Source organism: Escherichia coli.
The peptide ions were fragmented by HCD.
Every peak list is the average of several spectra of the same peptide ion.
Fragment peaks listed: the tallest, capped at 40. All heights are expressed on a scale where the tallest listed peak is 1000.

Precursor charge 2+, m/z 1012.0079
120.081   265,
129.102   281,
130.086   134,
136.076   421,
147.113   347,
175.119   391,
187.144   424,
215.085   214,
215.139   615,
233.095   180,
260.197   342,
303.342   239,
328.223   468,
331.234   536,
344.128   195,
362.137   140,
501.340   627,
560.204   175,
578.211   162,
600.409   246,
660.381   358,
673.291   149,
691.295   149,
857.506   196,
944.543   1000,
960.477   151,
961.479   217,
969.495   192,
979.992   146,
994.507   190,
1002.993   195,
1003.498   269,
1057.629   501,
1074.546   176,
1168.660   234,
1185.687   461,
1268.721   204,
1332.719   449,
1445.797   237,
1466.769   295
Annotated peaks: 147.113 -> y1 +K | 260.197 -> y2 +L | 331.234 -> y3 +A | 501.340 -> y5 +GL | 600.409 -> y6 +V | 857.506 -> y8 +EQ | 944.543 -> y9 +S | 1057.629 -> y10 +L | 1185.687 -> y11 +Q | 1332.719 -> y12 +M[Oxidation] | 1445.797 -> y13 +L | 233.095 -> b2 +MT | 362.137 -> b3 +E | 578.211 -> b5 +SE | 691.295 -> b6 +L | 129.102 -> y1-H2O | 130.086 -> y1-NH3 | 1168.660 -> y11-NH3 | 1268.721 -> y12-CH4SO | 215.085 -> b2-H2O | 344.128 -> b3-H2O | 560.204 -> b5-H2O | 673.291 -> b6-H2O | 1002.993 -> precursor-H2O^2+ | 1003.498 -> precursor-NH3^2+
Interpretation: MTESELM[Oxidation]QLSEQVGLALK (secure, 99%)
PTMs: oxidation on M7
Elemental formula: C85H147N21O31S2
Monoisotopic mass: 2022.0013 Da
Intensity explained: 63%
Stretches of unproven order: M1-T2, S4-E5, E11-Q12, G14-L15